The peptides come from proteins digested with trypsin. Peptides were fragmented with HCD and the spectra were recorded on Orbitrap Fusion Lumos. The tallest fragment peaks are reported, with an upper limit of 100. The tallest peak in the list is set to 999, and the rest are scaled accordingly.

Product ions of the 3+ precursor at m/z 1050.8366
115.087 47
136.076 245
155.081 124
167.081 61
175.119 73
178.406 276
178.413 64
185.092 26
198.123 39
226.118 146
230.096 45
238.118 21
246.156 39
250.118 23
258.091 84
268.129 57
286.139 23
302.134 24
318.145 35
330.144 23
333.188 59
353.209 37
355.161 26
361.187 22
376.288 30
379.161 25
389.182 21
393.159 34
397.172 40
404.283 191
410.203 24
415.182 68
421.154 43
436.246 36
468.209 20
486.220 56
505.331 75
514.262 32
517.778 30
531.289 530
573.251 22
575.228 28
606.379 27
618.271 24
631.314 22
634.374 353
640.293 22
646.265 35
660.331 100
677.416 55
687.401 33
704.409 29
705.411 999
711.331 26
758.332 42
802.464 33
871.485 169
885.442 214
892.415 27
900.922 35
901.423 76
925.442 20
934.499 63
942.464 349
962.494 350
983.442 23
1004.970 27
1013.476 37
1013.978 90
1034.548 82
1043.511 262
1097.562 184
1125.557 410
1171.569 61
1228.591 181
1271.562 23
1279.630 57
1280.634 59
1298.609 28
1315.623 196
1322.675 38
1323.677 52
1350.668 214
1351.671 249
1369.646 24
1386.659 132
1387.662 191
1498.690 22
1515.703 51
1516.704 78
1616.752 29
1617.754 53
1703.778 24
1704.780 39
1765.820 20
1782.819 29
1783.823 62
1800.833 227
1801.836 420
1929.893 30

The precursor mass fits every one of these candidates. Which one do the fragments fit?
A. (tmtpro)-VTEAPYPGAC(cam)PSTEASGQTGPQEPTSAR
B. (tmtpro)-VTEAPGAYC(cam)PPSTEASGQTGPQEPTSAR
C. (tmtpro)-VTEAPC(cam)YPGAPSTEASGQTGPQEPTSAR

C, namely (tmtpro)-VTEAPC(cam)YPGAPSTEASGQTGPQEPTSAR.

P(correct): 99%
Annotation: b4 = 705.411, y5 = 531.289, y18 M+1 = 1801.836, b7 = 1125.557, b3 = 634.374, b6 = 962.494, y9 = 942.464, y10 = 1043.511, b10 M+1 = 1351.671, immonium Y = 136.076, y18 = 1800.833, b10 = 1350.668, y8 = 885.442, y13 = 1315.623, y14 M+1 = 1387.662, b1 = 404.283, a7 = 1097.562, y12 = 1228.591, PQ internal = 226.118, y14 = 1386.659, PG internal = 155.081, y6 = 660.331, PC(cam) internal = 258.091, y15 M+1 = 1516.704, b2 = 505.331, y1 = 175.119, PSTE internal = 415.182, a6 = 934.499, y18-NH3 = 1783.823, PS-H2O internal = 167.081, y11 = 1171.569, y3 = 333.188, b9 M+1 = 1280.634, PST-H2O internal = 268.129, b9 = 1279.630, PSTEA internal = 486.220, a4 = 677.416, y16 M+1 = 1617.754, a10 M+1 = 1323.677, y15 = 1515.703, PC(cam)-CO internal = 230.096, PC(cam)Y internal = 421.154, y17 M+1 = 1704.780, PQ-CO internal = 198.123, y2 = 246.156, a10 = 1322.675, y21++ = 1013.476, y18++ = 900.922, YPG internal = 318.145, PC(cam)YPGA internal = 646.265, b4-H2O = 687.401, b5 = 802.464, y5-NH3 = 514.262, a1 = 376.288, y16 = 1616.752, y18-H2O = 1782.819, PC(cam)YPG internal = 575.228, y21-NH3++ = 1004.970, y18-NH3++ = 892.415, a3 = 606.379, PQE internal = 355.161, PS internal = 185.092, y17 = 1703.778, TEA internal = 302.134, PGAPS internal = 410.203, PST internal = 286.139, PSTEAS internal = 573.251, PQEPTS internal = 640.293, YPGA internal = 389.182, y9-NH3 = 925.442